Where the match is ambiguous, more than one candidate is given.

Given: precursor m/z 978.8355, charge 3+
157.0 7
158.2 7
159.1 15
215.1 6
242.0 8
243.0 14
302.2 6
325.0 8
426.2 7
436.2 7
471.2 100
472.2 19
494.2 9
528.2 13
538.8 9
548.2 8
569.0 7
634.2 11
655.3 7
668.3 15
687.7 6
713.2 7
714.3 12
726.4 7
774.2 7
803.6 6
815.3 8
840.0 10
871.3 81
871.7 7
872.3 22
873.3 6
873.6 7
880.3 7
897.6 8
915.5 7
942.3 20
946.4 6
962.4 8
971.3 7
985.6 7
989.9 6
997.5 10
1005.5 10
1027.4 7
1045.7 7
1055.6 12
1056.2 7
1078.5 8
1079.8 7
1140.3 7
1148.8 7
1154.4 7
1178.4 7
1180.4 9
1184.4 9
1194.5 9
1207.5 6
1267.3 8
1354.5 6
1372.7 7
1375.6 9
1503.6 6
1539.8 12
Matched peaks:
y5	471.2
y9	871.3
y10	942.3
y5 iso1	472.2
b6	668.3
Imm-W	159.1
y11++	528.2
y11	1055.6
b18++	997.5
b12-H2O	1194.5
y12	1184.4
b13 or y26++	1375.6
y8	774.2
y9++	436.2
y20++	1027.4
Assignment: LAWPSLLTADSGYYVLELAPSTDPGAAR (highly likely)
Theoretical neutral mass: 2933.4811 Da | Neutral mass: 2933.485 Da | Stretches of unproven order: L1-L6, L7-T8, A9-L16, S21-D23, P24-R28

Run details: Proteins were cut into peptides with trypsin. Frag. method: HCD. MS2 resolution: low (0.5 m/z tolerance).